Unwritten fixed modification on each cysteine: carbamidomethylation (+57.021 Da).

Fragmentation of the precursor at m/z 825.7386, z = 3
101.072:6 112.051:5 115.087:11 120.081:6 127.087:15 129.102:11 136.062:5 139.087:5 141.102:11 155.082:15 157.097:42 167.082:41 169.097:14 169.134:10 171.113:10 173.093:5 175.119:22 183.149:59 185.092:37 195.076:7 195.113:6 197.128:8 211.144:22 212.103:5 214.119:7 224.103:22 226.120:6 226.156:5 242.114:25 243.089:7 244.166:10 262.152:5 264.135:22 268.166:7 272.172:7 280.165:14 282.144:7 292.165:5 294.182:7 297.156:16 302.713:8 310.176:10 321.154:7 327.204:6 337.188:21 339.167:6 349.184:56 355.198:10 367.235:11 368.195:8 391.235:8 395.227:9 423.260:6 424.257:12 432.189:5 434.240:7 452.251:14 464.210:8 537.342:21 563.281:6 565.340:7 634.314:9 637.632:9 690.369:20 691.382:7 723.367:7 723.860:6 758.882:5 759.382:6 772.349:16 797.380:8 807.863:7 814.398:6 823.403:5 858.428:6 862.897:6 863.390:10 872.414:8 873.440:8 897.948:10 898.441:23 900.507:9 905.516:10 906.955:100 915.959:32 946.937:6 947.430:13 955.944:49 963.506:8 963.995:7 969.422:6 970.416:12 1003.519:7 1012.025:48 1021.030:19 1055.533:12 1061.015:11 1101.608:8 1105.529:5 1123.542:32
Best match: LGPSPIPAQAPRS(+79.97)PQTYAVDSSR (confident, 98%)
Chemical formula: C104H168N31O37P | Share of listed intensity explained: 68% | Bond coverage: 15 of 22 | From protein: Uncharacterized protein (NCU03260, Q7SEG8) | Taxon: Neurospora crassa | Residues whose order the peaks leave open: L1-G2, P7-Q9, P11-S13, P14-T16
Fragment matches: 906.955 (y17-H3PO4++) | 183.149 (internal PI-CO) | 349.184 (y3) | 955.944 (y17++) | 1012.025 (y19-H3PO4++) | 157.097 (internal PS-CO) | 167.082 (internal PS-H2O) | 185.092 (internal PS) | 1123.542 (y10) | 242.114 (internal GPS) | 224.103 (internal GPS-H2O) | 175.119 (y1) | 211.144 (internal PI) | 537.342 (a6) | 337.188 (b4-H2O) | 772.349 (y13++) | 297.156 (internal PAQ) | 155.082 (internal GP) | 127.087 (internal GP-CO) | 169.097 (internal PA) | 452.251 (b5) | 947.430 (y17-NH3++) | 1055.533 (y20-H3PO4++) | 424.257 (a5) | 141.102 (internal PA-CO) | 1061.015 (y19++) | 863.390 (y15-NH3++) | 171.113 (b2) | 355.198 (b4) | 395.227 (internal PSPI) | 634.314 (y6) | 464.210 (y4) | 368.195 (internal PAQA) | 797.380 (y7) | 963.506 (y18-H3PO4++) | 268.166 (b3) | 723.367 (y13-H3PO4++) | 282.144 (y5++) | 565.340 (b6) | 807.863 (y14++) | 434.240 (b5-H2O) | 339.167 (internal GPSP) | 327.204 (a4) | 101.072 (immonium Q) | 226.120 (internal PQ) | 563.281 (y5) | 858.428 (y16-H3PO4++) | 862.897 (y15-H2O++) | 946.937 (y17-H2O++) | 759.382 (y14-H3PO4++ isotope) | 1105.529 (y10-H2O) | 262.152 (y2) | 758.882 (y14-H3PO4++)

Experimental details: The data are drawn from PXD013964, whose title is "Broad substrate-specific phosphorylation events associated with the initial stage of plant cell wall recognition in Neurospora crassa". Sample origin: Neurospora crassa. Recorded for this sample: strain: FGSC 2489; genotype: wild type; medium: Vogel's salts, pre-grown on 2% sucrose; treatment: cellobiose; dose: 0.5%; time: 2 minute; extract: IMAC phosphopeptide enrichment. The digesting enzyme was trypsin. Which instrument? Q Exactive.